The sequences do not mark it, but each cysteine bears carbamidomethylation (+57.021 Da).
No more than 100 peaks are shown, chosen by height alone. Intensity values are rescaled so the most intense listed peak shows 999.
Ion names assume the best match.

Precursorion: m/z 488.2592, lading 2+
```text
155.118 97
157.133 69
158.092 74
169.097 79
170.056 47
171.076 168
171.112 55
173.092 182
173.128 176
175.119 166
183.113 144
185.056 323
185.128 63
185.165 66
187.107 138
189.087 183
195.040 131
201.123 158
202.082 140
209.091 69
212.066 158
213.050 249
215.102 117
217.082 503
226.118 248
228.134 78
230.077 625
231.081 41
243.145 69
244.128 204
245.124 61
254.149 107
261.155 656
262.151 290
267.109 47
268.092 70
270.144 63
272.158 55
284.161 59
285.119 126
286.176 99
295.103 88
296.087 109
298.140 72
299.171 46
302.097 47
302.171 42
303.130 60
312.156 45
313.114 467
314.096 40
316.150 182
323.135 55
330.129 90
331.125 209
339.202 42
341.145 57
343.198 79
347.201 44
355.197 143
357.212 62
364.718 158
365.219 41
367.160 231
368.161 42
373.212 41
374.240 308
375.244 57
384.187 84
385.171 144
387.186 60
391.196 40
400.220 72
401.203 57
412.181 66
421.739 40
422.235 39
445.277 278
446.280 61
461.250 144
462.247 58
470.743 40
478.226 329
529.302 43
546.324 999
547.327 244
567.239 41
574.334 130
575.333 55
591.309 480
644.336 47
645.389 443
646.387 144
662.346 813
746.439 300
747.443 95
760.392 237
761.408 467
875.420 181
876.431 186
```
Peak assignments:
- y2 +NK, 261.155
- y3 +L, 374.240
- y4 +A, 445.277
- y5 +T, 546.324
- y6 +V, 645.389
- y7 +T, 746.439
- b2 +DN, 230.077
- b3 +T, 331.125
- y2-H2O, 243.145
- y2-NH3, 244.128
- y3-NH3, 357.212
- y5-NH3, 529.302
- y7-H2O^2, 364.718
- y8-H2O^2, 421.739
- y8-NH3^2, 422.235
- b2-H2O, 212.066
- b2-NH3, 213.050
- b3-H2O, 313.114
- b3-NH3, 314.096
- b4-H2O, 412.181
- a2, 202.082
- a3, 303.130
- int(VTA-H2O), 254.149
- int(VTA), 272.158
- int(TVT-H2O), 284.161
- int(TAL), 286.176
- int(ALN), 299.171
- int(TVT), 302.171
- int(TALN), 400.220
- b2 13C, 231.081
- y7-H2O^2 13C, 365.219
- y3 13C, 375.244
- y4 13C, 446.280
- y5 13C, 547.327
- y6 13C, 646.387
- y7 13C, 747.443
Peptide: DNTVTALNK [0.99]
PTMs: none
Formula: C40H70N12O16
Monoisotopic mass: 974.5033 Da
Intensity explained: 43%
Bond coverage: 6 of 8
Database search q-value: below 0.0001
From protein: Oligopeptide/dipeptide ABC transporter, ATP-binding protein (SPO3777, Q5LLY8)
Protein positions: 29-37
Residues whose order the peaks leave open: D1-N2, N8-K9
Further peaks fit a co-eluting peptide: TDVALSESR [z=2] - y1 175.119, b2 217.082, y2 262.151, b3 316.150, b4 387.186, y3 391.196, y4 478.226, y5 591.309, y6 662.346

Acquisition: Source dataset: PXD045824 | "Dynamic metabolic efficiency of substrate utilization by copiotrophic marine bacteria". The study's record names Alteromonas macleodii and Ruegeria pomeroyi DSS-3. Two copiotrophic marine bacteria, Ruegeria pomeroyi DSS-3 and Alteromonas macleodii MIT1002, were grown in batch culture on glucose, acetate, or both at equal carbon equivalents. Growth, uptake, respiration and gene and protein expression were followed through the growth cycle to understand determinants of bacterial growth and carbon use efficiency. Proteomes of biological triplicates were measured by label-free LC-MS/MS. Sample conditions: strain: DSS-3; material: cells; medium: acetate. Digestion protease: trypsin. Spectra were acquired on Orbitrap Fusion.